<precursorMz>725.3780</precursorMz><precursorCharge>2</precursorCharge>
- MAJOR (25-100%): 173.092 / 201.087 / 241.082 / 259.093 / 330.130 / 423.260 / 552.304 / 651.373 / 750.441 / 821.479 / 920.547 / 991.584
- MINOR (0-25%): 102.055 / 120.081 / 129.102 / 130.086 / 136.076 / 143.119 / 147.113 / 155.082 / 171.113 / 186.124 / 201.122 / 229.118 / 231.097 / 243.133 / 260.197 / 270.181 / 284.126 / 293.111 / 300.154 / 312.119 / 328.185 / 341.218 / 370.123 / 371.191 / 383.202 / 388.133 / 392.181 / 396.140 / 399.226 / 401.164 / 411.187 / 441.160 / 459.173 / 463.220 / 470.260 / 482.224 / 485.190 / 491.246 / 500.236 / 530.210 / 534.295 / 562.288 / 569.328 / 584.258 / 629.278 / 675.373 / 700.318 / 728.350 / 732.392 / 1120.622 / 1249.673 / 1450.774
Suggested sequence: AEEEAVAVVEYIK [high]
Calculated mass: 1448.7399 Da
Precursor error: +1.1 ppm
Share of listed intensity explained: 84%
Protein match: Dihydrolipoyl dehydrogenase (BJF96_g10033, A0A2J8D0L6)
Location: 366-378
Assignments:
102.055  immonium E
129.102  y1-H2O
130.086  y1-NH3
136.076  immonium Y
143.119  internal AV-CO
147.113  y1
171.113  internal AV
173.092  a2
201.087  b2
201.122  internal VE-CO
229.118  internal VE
231.097  internal EE-CO
241.082  internal EE-H2O
259.093  internal EE
260.197  y2
270.181  internal VAV
293.111  internal EY
300.154  internal EAV
312.119  b3-H2O
328.185  internal VVE
330.130  b3
341.218  internal AVAV
370.123  internal EEE-H2O
371.191  internal EAVA
388.133  internal EEE
392.181  internal VEY
399.226  internal AVVE
423.260  y3
441.160  b4-H2O
459.173  b4
530.210  b5
534.295  y4-H2O
552.304  y4
629.278  b6
651.373  y5
700.318  b7
750.441  y6
821.479  y7
920.547  y8
991.584  y9
1120.622  y10
1249.673  y11

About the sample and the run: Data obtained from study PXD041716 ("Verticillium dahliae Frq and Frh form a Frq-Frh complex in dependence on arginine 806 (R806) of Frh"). Sample organism: Verticillium dahliae JR2. Recorded for this sample: strain: JR2; material: mycelium; medium: simulated xylem medium; time: 2 days; extract: GFP pull-down eluate. The protease here was trypsin. Note that the instrument was Q Exactive HF. Where isotope peaks gave a fragment's charge, it was converted to its singly charged m/z.